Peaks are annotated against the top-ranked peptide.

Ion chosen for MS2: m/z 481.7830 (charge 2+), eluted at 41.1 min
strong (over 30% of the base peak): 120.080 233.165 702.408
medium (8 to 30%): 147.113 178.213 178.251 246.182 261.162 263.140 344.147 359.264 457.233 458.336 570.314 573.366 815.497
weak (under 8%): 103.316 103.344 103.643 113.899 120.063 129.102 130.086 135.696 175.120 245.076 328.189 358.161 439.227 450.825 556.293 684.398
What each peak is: y1 +K at 147.11; y2 +V at 246.18; y3 +L at 359.26; y4 +V at 458.34; y5 +D at 573.37; y6 +E at 702.41; y7 +L at 815.50; b2 +FL at 261.16; y1-H2O at 129.10; y1-NH3 at 130.09; y6-H2O at 684.40; a2 at 233.17; internal ED at 245.08; internal DVL at 328.19; internal EDV at 344.15; internal LED at 358.16; internal LEDV at 457.23; imm. F at 120.08
Possible peptides:
1. FLEDVLVK (prob. 0.99)
PTMs: none | Molecular formula: C46H75N9O13 | Matched intensity: 83% | Bonds covered: 7 of 7 | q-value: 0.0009 | Source protein: Uncharacterized protein (I4F81_011282, A0ACC3CF41) | Location: 47-54 | Neutral mass: 961.551 Da | Stretches of unproven order: none

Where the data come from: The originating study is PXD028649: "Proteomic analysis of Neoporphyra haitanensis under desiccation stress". The sample was taken from Pyropia haitanensis. Experimental condition: material: thalli; treatment: hydrated (control). Cleavage enzyme: trypsin. Which instrument and fragmentation? Orbitrap Fusion Lumos and HCD.